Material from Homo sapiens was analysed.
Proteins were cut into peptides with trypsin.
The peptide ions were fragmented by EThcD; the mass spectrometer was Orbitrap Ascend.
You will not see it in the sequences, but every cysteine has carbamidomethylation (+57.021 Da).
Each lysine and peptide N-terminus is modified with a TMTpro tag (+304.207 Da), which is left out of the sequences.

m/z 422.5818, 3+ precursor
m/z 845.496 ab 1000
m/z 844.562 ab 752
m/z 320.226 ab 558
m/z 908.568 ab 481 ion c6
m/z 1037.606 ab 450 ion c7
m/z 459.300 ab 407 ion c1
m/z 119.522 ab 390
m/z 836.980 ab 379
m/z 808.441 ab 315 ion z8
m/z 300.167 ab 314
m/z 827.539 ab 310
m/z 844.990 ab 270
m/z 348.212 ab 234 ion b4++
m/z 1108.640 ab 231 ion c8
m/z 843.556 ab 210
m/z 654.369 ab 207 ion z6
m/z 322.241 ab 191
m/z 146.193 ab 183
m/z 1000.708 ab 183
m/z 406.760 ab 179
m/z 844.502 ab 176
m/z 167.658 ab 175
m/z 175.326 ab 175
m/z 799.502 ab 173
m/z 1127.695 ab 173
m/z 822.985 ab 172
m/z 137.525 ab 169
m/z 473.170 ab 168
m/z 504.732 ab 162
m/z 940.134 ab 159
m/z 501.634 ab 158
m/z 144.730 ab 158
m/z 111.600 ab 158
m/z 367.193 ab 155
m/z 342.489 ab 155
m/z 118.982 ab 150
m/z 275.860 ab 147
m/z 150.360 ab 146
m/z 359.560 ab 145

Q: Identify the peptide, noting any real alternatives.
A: HGPVPVEAR 99%